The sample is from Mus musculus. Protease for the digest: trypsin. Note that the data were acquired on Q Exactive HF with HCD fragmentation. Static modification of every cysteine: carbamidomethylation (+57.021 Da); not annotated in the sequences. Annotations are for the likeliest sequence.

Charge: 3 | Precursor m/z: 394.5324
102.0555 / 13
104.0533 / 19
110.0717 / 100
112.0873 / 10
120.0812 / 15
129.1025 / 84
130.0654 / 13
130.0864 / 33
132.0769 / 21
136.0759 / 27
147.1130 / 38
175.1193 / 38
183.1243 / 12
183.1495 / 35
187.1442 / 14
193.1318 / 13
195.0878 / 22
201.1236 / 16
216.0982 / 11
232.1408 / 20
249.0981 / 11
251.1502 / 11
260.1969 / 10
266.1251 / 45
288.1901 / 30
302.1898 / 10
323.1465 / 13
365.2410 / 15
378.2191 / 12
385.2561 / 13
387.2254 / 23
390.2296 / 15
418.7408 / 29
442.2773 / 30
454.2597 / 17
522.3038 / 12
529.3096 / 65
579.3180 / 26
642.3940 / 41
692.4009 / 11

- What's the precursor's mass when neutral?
  By the relation M = (m/z − 1.00728) × 3, M is 1180.575 Da.

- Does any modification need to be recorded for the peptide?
  Negative.

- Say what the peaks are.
  imm. H = 110.0717, imm. R-17 = 112.0873, y1 = 175.1193, y3^2+ = 193.1318, internal-AGH = 266.1251, y3 = 385.2561, y7^2+ = 390.2296, y8^2+ = 418.7408, y4 = 442.2773, y9^2+ = 454.2597, y5 = 529.3096, y6 = 642.3940

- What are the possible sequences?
  - NCAGHLSGPLR | almost certain

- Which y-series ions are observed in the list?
  y1, y3, y4, y5, y6, y7, y8 and y9.

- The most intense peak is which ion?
  m/z 110.0717, ion imm. H, the immonium ion of histidine.

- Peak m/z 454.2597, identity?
  The peak at m/z 454.2597 is assigned to y9^2+, which represents the last 9 residues (AGHLSGPLR), charge 2+.